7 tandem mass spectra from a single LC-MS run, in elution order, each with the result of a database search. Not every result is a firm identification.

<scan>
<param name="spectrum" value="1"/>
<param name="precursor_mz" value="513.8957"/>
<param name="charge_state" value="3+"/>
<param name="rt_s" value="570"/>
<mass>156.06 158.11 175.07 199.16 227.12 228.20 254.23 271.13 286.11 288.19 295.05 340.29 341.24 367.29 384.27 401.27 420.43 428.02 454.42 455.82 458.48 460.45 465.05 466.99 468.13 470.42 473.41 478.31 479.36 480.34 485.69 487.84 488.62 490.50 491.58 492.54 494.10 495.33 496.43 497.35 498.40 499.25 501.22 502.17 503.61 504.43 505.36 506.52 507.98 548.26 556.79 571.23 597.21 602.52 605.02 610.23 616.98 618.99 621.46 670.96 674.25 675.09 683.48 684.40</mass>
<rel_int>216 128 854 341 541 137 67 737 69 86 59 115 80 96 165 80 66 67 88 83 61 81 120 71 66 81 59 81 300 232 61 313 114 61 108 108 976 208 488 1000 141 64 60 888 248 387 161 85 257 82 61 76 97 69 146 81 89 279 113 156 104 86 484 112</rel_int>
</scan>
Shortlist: no peptide assigned

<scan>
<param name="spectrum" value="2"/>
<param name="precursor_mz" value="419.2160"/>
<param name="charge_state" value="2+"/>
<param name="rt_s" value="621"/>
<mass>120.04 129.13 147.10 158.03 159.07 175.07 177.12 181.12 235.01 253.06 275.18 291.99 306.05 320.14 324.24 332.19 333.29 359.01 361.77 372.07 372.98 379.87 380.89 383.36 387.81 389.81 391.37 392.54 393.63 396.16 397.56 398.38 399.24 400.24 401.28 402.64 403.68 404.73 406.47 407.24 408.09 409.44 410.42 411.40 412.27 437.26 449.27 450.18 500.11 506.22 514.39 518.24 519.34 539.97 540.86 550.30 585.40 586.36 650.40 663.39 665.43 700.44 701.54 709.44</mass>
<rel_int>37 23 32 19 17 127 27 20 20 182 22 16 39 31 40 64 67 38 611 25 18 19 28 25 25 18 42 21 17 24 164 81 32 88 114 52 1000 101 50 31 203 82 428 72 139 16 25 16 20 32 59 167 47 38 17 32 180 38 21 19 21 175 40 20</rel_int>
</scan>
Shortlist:
- DGFWGKK (0.95)
Mods: none; Molecular formula: C40H56N10O10; Calculated monoisotopic mass: 836.4181 Da; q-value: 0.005; Species: Trypanosoma brucei
Fragment ions: 120.04 (Imm-F); 129.13 (y1-H2O); 147.10 (y1); 275.18 (y2); 320.14 (b3); 332.19 (y3); 361.77 (y6 2+); 410.42 (p-H2O 2+); 506.22 (b4); 518.24 (y4); 519.34 (y4 M+1); 665.43 (y5)

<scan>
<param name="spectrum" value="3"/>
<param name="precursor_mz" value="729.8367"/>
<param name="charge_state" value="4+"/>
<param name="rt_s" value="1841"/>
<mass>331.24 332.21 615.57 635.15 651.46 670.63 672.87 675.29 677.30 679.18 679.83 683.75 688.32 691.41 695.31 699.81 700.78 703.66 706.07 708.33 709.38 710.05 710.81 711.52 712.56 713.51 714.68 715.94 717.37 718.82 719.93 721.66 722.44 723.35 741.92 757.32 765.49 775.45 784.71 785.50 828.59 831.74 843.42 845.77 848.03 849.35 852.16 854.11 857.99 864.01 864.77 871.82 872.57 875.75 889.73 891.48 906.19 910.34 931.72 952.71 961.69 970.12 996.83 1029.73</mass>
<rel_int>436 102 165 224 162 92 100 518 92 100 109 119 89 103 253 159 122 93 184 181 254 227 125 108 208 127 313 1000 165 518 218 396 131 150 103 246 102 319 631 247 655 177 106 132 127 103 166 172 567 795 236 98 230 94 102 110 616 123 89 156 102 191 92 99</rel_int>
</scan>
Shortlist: no reliable match

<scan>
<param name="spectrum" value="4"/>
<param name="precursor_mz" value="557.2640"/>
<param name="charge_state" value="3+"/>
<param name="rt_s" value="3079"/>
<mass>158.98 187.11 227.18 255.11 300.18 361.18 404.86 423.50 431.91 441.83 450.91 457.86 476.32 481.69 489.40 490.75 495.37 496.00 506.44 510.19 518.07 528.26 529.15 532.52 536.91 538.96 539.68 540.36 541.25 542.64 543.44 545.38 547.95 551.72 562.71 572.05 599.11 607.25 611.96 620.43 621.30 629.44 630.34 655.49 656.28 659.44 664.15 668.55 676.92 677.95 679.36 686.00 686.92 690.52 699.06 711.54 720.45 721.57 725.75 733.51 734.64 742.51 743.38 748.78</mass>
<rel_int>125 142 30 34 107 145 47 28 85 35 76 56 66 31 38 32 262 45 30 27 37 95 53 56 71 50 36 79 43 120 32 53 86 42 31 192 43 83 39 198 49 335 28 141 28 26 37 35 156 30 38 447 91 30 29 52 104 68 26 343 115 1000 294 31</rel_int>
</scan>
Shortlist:
- WLM(ox)NFTKADGEWR (0.70)
- other (0.30)
Fragment ions: 158.98 (Imm-W); 300.18 (b2); 361.18 (y2); 495.37 (y12 3+); 655.49 (b11 2+); 676.92 (y11-H2O 2+); 686.00 (y11 2+); 733.51 (y6); 734.64 (y6 M+1); 742.51 (y12 2+)

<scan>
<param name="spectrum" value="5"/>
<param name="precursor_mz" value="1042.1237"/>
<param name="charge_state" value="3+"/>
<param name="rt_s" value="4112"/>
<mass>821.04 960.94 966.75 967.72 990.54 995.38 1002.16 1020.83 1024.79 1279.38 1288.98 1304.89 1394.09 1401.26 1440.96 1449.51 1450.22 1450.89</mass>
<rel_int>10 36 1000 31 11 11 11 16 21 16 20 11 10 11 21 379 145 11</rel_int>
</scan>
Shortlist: unidentified

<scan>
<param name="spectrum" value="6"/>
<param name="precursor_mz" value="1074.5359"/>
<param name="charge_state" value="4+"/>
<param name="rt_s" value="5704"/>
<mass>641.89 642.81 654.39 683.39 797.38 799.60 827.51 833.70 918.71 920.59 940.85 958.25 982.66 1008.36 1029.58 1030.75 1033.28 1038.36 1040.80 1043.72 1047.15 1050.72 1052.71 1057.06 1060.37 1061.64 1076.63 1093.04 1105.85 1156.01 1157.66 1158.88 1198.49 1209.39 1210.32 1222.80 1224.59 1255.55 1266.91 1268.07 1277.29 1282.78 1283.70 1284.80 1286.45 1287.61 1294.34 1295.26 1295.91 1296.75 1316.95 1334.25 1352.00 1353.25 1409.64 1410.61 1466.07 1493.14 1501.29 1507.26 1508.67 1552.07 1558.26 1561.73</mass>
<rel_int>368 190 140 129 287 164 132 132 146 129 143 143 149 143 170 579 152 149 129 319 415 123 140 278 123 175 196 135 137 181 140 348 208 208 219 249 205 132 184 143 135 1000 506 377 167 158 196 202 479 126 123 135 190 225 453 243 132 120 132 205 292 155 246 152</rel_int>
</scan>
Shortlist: no confident match

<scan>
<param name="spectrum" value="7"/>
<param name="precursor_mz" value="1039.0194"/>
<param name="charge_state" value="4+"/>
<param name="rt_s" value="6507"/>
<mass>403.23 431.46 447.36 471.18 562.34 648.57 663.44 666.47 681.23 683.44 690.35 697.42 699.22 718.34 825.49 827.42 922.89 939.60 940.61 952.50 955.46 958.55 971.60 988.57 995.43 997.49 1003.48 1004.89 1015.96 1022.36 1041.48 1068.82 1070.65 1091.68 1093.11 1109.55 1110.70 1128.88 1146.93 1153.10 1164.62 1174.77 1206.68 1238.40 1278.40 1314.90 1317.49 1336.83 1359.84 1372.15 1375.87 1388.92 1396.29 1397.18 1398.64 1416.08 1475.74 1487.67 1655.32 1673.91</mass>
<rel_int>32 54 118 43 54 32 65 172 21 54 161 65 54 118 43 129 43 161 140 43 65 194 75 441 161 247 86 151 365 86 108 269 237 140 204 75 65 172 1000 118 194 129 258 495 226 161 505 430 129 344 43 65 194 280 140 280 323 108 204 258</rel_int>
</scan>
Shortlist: no reliable match

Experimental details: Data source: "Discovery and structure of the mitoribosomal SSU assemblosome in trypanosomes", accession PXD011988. Sampled organism(s): Trypanosoma brucei brucei TREU927. Affinity-purified small subunit assembly intermediate of the Trypanosoma brucei mitochondrial ribosome was analysed by LC-MS/MS to inventory mitoribosomal proteins and maturation factors. The inventory supported a cryo-EM structure. No comparison groups are designed. Sample details: strain: TREU927; material: affinity-purified mitoribosomal small subunit assembly intermediate. Proteolysis was carried out with trypsin. These spectra were measured on LTQ Orbitrap Elite. Fragment masses are of low resolution, good to about 0.5 m/z.